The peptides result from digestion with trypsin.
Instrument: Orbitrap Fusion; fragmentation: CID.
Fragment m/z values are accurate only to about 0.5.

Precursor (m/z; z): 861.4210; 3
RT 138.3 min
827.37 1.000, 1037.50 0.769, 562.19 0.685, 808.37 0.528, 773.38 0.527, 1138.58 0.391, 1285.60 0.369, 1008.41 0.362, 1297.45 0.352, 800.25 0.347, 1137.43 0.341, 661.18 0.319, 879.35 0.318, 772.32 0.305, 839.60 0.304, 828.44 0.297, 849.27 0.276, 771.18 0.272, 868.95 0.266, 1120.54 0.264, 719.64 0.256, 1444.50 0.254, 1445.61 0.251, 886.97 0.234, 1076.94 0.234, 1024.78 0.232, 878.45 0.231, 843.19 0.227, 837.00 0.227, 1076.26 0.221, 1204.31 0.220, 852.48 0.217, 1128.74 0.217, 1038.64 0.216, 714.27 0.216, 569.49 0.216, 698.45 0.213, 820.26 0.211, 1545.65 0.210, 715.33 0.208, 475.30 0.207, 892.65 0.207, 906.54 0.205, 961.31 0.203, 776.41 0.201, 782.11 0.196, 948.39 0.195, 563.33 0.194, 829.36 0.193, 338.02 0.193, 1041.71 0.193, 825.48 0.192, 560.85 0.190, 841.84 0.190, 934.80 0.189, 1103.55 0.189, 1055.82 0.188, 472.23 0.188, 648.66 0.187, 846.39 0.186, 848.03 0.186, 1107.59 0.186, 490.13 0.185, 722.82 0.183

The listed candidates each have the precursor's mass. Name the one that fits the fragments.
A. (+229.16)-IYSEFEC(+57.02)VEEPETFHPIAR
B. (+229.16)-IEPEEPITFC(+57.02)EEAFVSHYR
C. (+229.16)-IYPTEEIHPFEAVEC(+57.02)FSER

(+229.16)-IEPEEPITFC(+57.02)EEAFVSHYR, option B. Series b and y, matched ions: 5 for A, 24 for B and 8 for C.

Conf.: secure, 99%
Assigned peaks: 338.02: y2+, 475.30: y3+, 562.19: y4+, 661.18: y5+, 808.37: y6+, 879.35: y7+, 1008.41: y8+, 1137.43: y9+, 569.49: y9++, 1297.45: y10+, 1444.50: y11+, 722.82: y11++, 1545.65: y12+, 773.38: y12++, 878.45: y14++, 1055.82: y17++, 472.23: b2+, 827.37: b5+, 1037.50: b7+, 1138.58: b8+, 1285.60: b9+, 852.48: b12++, 961.31: b14++, 698.45: b4+ or y17-H2O+++, 1120.54: y18++ or b8-H2O+, 563.33: y4+ iso1, 828.44: b5+ iso1, 1038.64: b7+ iso1